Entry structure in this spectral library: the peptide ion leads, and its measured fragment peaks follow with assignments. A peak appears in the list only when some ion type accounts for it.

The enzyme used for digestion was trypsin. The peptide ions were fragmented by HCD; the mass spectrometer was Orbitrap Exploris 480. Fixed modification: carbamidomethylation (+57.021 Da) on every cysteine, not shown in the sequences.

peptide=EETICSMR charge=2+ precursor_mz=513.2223
133.043 <0.05> (C(cam) immonium)
158.092 <0.03> (y1-NH3)
175.118 <0.13> (y1)
231.097 <0.20> (a2)
241.082 <0.10> (b2-H2O)
259.092 <0.10> (b2)
289.133 <0.03> (y2-NH3)
306.159 <0.05> (y2)
326.171 <0.03> (int. ETI-H2O)
342.129 <0.12> (b3-H2O)
344.182 <0.03> (int. ETI)
393.191 <0.18> (y3)
536.195 <0.07> (y4-NH3)
553.221 <1.00> (y4)
666.300 <0.14> (y5)
767.353 <0.39> (y6)
896.398 <0.03> (y7)
Confidence in the match: 0.99